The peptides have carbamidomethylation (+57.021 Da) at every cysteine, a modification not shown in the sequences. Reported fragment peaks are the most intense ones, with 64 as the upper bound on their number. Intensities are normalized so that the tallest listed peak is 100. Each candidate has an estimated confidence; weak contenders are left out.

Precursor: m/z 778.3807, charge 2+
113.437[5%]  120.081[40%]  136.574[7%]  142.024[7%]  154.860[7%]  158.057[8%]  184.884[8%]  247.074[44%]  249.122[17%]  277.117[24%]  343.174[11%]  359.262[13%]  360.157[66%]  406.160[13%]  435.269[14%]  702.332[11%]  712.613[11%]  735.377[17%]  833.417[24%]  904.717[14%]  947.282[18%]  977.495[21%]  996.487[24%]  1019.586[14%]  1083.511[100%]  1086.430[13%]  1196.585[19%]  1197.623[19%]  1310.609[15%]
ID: MDILSYEETDIVK
Conf.: very high
Chemical formula: C68H110N14O25S
Calculated mass: 1554.7487 Da
Intensity explained: 48%
Bonds covered: 6 of 12
Source protein: Breast cancer type 2 susceptibility protein (BRCA2, P51587)
Neutral mass: 1554.747 Da
Order taken from the database: M1-D2, E7-D10, I11-K13
Fragment ions: {"247.07": "b(2)", "359.26": "y(3)", "360.16": "b(3)", "833.42": "y(7)", "996.49": "y(8)", "1083.51": "y(9)", "1196.59": "y(10)"}

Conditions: Organism(s): Homo sapiens. The protein sample was treated with trypsin for digestion. The technique used to fragment the peptides was HCD.